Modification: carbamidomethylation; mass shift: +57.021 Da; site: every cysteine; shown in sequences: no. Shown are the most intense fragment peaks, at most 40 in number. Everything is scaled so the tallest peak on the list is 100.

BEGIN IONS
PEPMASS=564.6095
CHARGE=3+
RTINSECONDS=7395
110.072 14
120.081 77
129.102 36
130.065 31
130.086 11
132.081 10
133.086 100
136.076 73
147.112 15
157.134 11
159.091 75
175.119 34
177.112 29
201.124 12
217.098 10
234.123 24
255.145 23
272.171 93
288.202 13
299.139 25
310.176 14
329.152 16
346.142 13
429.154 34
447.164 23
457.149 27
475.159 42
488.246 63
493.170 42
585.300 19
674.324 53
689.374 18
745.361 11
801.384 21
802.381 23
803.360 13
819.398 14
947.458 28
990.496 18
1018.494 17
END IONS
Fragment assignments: y1 at 175.119; y2 at 272.171; y4 at 488.246; y5 at 674.324; y6 at 745.361; y7 at 802.381; b5 at 585.300; b7 at 819.398; b9 at 947.458; b10 at 1018.494; y2-NH3 at 255.145; y5-NH3 2+ at 329.152; b7-H2O at 801.384; a2 at 201.124; a10 at 990.496; immonium F at 120.081; immonium W at 159.091
Possible peptides:
1. DLRAEFSAGAWSEPR	0.99
PTMs: none
Mass error: +0.2 ppm
Explained intensity: 49%
Order not fixed by the main ion series: D1-E5, F6-S7, S12-E13

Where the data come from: The sample is from Homo sapiens. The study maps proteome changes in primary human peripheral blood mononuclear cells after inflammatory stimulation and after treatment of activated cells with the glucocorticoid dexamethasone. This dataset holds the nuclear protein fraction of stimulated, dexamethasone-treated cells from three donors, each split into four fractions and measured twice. Experimental condition: material: peripheral blood mononuclear cells; treatment: inflammatory stimulation plus dexamethasone; extract: nuclear proteins; method: Q Exactive LC-MS/MS. The proteins underwent trypsin digestion. MS/MS fragmentation: HCD.